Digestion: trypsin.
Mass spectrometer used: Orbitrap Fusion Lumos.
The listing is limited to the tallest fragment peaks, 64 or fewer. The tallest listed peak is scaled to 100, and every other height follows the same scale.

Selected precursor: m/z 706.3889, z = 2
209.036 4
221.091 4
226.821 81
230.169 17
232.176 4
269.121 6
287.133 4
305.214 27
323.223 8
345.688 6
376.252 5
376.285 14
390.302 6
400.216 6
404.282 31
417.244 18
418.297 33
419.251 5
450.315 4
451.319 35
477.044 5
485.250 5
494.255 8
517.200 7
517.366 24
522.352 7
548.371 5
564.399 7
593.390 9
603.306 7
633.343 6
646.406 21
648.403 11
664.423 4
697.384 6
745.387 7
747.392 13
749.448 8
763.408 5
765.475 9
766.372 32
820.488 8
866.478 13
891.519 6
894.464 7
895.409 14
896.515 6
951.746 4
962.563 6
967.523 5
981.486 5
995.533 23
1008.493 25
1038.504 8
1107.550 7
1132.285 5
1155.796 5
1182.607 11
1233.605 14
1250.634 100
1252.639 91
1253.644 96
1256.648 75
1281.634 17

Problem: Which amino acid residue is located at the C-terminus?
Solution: Residue: arginine (R).

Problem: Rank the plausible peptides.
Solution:
  (tmtpro)-VIEYGELER 99%

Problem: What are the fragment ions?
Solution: y(2)-17 287.133, intact tag 305.214, a(1) 376.285, y(3)-17 400.216, b(1) 404.282, y(3) 417.244, b(2) 517.366, y(5) 603.306, b(3) 646.406, prec-18^2 697.384, y(6) 766.372, b(5) 866.478, y(7) 895.409, b(6) 995.533, y(8) 1008.493
Further peaks fit a co-eluting peptide: (tmtpro)-IVMTAAAK(tmtpro) (2+), giving y(1) 451.319, y(2) 522.352, y(3) 593.390, b(3) 648.403, b(4) 749.448, y(5) 765.475, b(5) 820.488, b(6) 891.519, y(6) 896.515, b(7) 962.563